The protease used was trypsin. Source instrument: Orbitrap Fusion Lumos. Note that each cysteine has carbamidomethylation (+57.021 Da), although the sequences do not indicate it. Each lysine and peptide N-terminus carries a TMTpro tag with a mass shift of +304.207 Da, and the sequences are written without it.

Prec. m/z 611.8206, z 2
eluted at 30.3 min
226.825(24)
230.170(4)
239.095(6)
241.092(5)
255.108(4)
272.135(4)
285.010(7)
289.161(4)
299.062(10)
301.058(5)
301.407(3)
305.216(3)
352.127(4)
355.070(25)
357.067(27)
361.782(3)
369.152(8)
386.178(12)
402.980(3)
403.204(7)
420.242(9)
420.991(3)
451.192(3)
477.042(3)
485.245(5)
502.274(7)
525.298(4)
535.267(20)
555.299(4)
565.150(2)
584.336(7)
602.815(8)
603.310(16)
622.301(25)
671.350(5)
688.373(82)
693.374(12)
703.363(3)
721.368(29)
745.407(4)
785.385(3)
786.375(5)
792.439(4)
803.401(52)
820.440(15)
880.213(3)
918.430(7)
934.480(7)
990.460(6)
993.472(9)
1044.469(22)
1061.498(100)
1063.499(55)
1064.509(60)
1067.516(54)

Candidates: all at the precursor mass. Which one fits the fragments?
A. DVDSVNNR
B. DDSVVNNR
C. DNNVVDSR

B
The b and y ions that match come to 8 for A, 11 for B and 2 for C.

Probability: 99%
Peak annotations:
mz,ion
272.135,y2-NH3
289.161,y2
305.216,tag ion
386.178,y3-NH3
403.204,y3
420.242,b1
485.245,y4-NH3
502.274,y4
535.267,b2
602.815,precursor-H2O^2+
603.310,precursor-NH3^2+
622.301,b3
671.350,y6-NH3
688.373,y6
693.374,a4
703.363,b4-H2O
721.368,b4
785.385,y7-H2O
786.375,y7-NH3
792.439,a5
803.401,y7
820.440,b5
934.480,b6